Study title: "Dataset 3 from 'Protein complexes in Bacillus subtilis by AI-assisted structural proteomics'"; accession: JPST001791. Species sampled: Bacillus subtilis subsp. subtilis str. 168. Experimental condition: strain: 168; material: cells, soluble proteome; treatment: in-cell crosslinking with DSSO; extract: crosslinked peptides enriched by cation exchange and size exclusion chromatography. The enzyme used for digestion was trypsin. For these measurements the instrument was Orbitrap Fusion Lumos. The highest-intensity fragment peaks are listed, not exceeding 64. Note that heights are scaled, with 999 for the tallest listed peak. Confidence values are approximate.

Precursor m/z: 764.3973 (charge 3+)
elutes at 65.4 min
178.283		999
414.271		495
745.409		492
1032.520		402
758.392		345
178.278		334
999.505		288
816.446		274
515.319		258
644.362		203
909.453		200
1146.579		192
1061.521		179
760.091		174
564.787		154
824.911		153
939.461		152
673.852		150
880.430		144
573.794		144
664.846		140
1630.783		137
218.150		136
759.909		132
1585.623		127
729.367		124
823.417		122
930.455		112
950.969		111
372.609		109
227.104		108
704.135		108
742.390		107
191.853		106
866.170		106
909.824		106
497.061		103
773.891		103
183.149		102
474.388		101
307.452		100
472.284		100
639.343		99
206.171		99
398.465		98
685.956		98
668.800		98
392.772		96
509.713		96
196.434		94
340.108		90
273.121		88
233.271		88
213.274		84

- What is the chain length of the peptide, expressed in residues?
  The peptide is 21 residues long.

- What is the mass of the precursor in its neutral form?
  2290.170 Da, where the mass equals 3 times (m/z − 1.00728).

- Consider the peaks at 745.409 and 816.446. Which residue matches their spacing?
  It works out to 71.037, which fits alanine (A) (residue mass 71.037).

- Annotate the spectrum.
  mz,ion
218.150,y2
414.271,y4
515.319,y5
564.787,b10-H2O++
573.794,b10++
644.362,y6
664.846,b12-H2O++
673.852,b12++
729.367,b13-H2O++
745.409,y7
758.392,prec-H2O+++
773.891,b14++
816.446,y8
880.430,b16-NH3++
930.455,b17-H2O++
939.461,b17++
999.505,b9
1032.520,y10
1146.579,b10
1630.783,b15-NH3

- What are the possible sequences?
  EDRPSLSITFLSEATETPVAK - high

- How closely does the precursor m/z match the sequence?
  We calculate m/z 764.3970, so the error is +0.4 ppm.